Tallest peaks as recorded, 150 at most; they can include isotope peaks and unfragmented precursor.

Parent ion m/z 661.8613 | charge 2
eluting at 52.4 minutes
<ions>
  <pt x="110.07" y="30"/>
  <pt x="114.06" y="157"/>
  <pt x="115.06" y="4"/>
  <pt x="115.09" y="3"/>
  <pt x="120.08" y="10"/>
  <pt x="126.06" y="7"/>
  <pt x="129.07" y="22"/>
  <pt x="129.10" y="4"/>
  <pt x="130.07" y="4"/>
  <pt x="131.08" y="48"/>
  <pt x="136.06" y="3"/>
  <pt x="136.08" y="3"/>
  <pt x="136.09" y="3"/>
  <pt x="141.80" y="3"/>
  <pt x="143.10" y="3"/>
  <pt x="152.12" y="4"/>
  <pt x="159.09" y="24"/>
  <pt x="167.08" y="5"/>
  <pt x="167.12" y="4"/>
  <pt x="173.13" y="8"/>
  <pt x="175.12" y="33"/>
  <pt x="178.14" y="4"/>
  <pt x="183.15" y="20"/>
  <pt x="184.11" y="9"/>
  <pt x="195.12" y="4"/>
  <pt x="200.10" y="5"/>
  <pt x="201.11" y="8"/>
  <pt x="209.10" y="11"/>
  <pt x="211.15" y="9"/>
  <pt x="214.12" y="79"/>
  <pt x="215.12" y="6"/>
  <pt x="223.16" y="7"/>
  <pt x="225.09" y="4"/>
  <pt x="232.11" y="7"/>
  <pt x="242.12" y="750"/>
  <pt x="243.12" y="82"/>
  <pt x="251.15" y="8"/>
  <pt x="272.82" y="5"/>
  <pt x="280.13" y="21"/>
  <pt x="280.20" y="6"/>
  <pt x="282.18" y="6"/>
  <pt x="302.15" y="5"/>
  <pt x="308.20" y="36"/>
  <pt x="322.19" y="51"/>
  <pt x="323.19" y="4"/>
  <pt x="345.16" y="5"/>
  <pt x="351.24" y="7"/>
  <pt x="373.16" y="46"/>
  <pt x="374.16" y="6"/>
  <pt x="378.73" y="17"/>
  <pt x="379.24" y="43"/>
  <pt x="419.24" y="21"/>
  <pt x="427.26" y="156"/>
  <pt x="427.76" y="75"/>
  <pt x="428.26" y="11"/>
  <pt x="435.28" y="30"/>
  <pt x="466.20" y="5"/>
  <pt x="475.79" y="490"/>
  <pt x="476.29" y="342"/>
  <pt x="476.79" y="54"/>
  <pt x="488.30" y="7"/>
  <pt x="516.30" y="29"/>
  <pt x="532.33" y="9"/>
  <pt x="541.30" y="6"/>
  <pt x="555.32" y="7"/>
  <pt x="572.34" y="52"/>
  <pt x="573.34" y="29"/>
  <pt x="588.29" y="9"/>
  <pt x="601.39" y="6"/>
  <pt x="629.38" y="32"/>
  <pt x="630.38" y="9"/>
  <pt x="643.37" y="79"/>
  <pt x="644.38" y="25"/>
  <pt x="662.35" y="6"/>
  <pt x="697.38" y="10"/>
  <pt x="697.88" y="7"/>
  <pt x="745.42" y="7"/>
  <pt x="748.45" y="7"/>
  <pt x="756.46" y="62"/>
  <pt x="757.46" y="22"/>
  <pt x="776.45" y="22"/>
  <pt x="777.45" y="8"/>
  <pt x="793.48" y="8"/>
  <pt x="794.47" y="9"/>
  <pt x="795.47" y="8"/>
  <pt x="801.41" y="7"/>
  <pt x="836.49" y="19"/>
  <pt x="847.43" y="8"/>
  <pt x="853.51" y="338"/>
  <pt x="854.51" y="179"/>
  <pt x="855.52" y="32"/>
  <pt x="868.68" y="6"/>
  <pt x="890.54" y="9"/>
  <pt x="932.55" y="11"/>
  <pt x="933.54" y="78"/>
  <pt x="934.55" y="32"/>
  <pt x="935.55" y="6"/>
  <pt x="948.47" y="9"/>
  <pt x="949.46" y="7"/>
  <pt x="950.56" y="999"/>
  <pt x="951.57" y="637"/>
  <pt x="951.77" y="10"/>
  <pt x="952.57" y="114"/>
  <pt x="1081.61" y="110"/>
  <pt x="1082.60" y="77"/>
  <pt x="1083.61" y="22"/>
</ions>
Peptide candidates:
1. (+42.01)-AQMPPLAHIFR [99%]
Mods: acetylation on the N-terminus
Elemental formula: C61H95N17O14S
Calculated mass: 1321.6965 Da
Precursor error: +8.7 ppm
Protein: Guanine deaminase (GDA, Q9Y2T3)
Observed mass: 1321.708 Da
Residues whose order the peaks leave open: none
Fragment matches:
imm. H	110.07
b1	114.06
b1 iso1	115.06
imm. F	120.08
int PP-CO	167.12
y1	175.12
int PL-CO	183.15
int PP	195.12
int AH	209.10
int PL	211.15
a2	214.12
a2 iso1	215.12
int HI-CO	223.16
b2-NH3	225.09
b2	242.12
b2 iso1	243.12
int HI	251.15
int PLA	282.18
int PPL	308.20
y2	322.19
y2 iso1	323.19
a3	345.16
b3	373.16
b3 iso1	374.16
y6++	378.73
int PPLA	379.24
int PLAH	419.24
y7++	427.26
y7++ iso1	427.76
y7++ iso2	428.26
y3	435.28
y8++	475.79
y8++ iso1	476.29
y8++ iso2	476.79
int PPLAH	516.30
int PLAHI	532.33
y9++	541.30
y4	572.34
y4 iso1	573.34
int PPLAHI	629.38
int PPLAHI iso1	630.38
y5	643.37
y5 iso1	644.38
y6	756.46
y7-NH3	836.49
y7	853.51
y7 iso1	854.51
y7 iso2	855.52
y8-NH3	933.54
y8-NH3 iso1	934.55
y8-NH3 iso2	935.55
y8	950.56
y8 iso1	951.57
y8 iso2	952.57
y9	1081.61
y9 iso1	1082.60
y9 iso2	1083.61

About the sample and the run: Organism of origin: Homo sapiens. Fragmentation: HCD.